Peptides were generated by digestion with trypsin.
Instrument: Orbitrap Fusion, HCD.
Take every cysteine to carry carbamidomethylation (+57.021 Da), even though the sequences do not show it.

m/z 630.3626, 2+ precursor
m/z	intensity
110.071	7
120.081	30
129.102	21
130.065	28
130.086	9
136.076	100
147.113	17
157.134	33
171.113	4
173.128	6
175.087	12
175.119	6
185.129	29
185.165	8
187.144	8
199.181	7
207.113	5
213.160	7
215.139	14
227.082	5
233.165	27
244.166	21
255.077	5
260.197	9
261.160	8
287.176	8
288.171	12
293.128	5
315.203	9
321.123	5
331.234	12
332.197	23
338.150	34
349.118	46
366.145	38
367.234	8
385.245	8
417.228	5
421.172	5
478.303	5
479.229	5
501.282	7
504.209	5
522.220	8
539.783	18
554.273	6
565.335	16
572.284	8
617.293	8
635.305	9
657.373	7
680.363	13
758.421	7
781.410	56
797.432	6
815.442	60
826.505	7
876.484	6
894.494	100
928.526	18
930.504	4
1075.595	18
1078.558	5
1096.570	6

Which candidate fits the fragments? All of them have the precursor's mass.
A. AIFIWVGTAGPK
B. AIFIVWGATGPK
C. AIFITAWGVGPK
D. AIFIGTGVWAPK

Answer: D
Matches (b and y ions) = 7 for A, 7 for B, 7 for C and 11 for D.

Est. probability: 0.99
Peaks accounted for:
120.081  imm(F)
129.102  y1-H2O
130.086  y1-NH3
147.113  y1
157.134  a2
185.129  b2
244.166  y2
315.203  y3
332.197  b3
501.282  y4
657.373  y6
758.421  y7
797.432  y8-H2O
815.442  y8
928.526  y9
1075.595  y10